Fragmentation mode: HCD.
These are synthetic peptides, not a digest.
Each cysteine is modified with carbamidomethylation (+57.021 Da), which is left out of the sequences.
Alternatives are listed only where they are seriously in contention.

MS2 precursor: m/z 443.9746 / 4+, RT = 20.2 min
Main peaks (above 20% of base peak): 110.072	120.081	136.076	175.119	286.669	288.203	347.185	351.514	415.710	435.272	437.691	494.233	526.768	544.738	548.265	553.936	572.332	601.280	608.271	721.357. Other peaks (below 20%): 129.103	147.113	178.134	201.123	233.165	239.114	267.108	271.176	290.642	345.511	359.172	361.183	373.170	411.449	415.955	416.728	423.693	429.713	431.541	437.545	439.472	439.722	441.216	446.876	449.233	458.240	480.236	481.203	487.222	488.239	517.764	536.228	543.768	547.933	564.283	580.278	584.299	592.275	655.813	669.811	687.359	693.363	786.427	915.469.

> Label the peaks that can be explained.
175.119 -> y1 +R, 288.203 -> y2 +L, 435.272 -> y3 +F, 572.332 -> y4 +H, 286.669 -> y4²⁺, 687.359 -> y5 +D, 786.427 -> y6 +V, 915.469 -> y7 +E, 458.240 -> y7²⁺, 526.768 -> y8²⁺ +H, 351.514 -> y8³⁺, 553.936 -> y13³⁺, 584.299 -> b5, 721.357 -> b6 +H, 361.183 -> b6²⁺, 429.713 -> b7²⁺ +H, 494.233 -> b8²⁺ +E, 543.768 -> b9²⁺ +V, 601.280 -> b10²⁺ +D, 669.811 -> b11²⁺ +H, 446.876 -> b11³⁺, 271.176 -> y2-NH3, 449.233 -> y7-H2O²⁺, 517.764 -> y8-H2O²⁺, 592.275 -> b10-H2O²⁺, 693.363 -> a6, 439.472 -> precursor-H2O⁴⁺, 439.722 -> precursor-NH3⁴⁺, 239.114 -> internal HE-CO, 267.108 -> internal HE, 481.203 -> internal HEVD, 608.271 -> internal PRCGH, 110.072 -> immonium H, 120.081 -> immonium F

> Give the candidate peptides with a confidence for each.
LPRCGHHEVDHFLR (0.99)

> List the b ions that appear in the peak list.
b5, b6, b7, b8, b9, b10 and b11.

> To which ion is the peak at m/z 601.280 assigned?
Assignment for m/z 601.280: b10²⁺, i.e. the first 10 residues (LPRCGHHEVD), charge 2+.

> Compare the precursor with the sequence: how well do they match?
m/z (calc) = 443.9745; error = +0.2 ppm.

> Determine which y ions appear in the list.
y1, y2, y3, y4, y5, y6, y7, y8 and y13.